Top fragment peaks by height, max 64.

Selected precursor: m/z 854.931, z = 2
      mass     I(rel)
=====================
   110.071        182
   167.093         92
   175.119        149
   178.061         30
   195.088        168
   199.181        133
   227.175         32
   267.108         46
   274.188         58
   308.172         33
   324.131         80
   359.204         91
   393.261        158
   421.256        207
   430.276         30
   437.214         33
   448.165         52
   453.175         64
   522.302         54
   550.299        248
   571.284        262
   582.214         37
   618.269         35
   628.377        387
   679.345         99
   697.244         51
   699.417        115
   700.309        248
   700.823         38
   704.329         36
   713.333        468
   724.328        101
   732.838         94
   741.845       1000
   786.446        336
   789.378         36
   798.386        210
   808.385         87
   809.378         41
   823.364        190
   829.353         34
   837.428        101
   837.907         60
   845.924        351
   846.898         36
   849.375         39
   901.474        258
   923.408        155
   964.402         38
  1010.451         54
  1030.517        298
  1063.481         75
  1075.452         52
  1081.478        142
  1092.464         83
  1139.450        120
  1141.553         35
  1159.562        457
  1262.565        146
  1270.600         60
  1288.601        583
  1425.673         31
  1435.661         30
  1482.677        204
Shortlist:
1. LIGHEEEDSAPTGVVR (0.99)
Calculated monoisotopic mass: 1707.8428 Da | Cleavages seen: 13 of 15 | Precursor neutral mass: 1707.847 Da
Peak identities: imm. H (110.071), int GH-28 (167.093), y1 (175.119), int GH (195.088), a2 (199.181), b2 (227.175), int HE (267.108), y2 (274.188), int IGH (308.172), int GHE (324.131), a4 (393.261), b4 (421.256), y4 (430.276), int IGHE (437.214), int GHEE (453.175), a5 (522.302), b5 (550.299), y11-18^2 (571.284), y6 (628.377), b6 (679.345), y7 (699.417), y13-18^2 (704.329), y13^2 (713.333), y14-18^2 (732.838), y14^2 (741.845), y8 (786.446), y15-18^2 (789.378), y15^2 (798.386), b7 (808.385), prec-18^2 (845.924), y9 (901.474), b8 (923.408), b9 (1010.451), y10 (1030.517), b10-18 (1063.481), b10 (1081.478), y11-18 (1141.553), y11 (1159.562), y12-18 (1270.600), y12 (1288.601), y13 (1425.673), b14 (1435.661), y14 (1482.677)
Another precursor seems to contribute: M[Oxidation]YHGIQDYDPDSPR/2 at m/z 855.36, with y3 (359.204), b3 (448.165), b5 (618.269), y7 (849.375), y8 (964.402), y9 (1092.464), b9 (1139.450), y11 (1262.565)

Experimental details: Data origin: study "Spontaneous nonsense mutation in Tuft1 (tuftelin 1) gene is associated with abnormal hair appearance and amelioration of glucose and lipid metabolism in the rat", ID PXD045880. Origin (species): Rattus norvegicus. Recorded for this sample: strain: BXH6 recombinant inbred; material: liver; genotype: Tuft1 nonsense mutant. Digestion protease: trypsin. Which instrument and fragmentation? Orbitrap Exploris 480 and HCD.